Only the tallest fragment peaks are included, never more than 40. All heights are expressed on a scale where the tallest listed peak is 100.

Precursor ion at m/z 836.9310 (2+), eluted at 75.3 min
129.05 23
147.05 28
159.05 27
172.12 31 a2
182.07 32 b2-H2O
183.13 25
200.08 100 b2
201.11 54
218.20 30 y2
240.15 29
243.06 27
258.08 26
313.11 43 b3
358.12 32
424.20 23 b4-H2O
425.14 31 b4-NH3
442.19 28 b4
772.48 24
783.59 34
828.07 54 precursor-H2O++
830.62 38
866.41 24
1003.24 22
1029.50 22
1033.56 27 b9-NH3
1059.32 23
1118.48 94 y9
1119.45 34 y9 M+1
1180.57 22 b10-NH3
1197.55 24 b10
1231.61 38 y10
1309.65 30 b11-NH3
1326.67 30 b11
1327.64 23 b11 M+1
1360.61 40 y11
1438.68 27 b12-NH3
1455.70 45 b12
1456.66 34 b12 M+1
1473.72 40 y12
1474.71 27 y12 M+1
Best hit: QALELPRELFEEQA
Certainty: near certain, 99%
Close rivals: none
Modified residues: none
Chemical formula: C74H117N19O25
Calculated mass: 1671.8468 Da
Intensity explained: 66%
Peptide ends: one end was not made by the enzyme

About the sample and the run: Digestion: trypsin. Measured on Orbitrap Fusion (HCD). Fragments were measured at unit resolution, so match them within 0.5 m/z.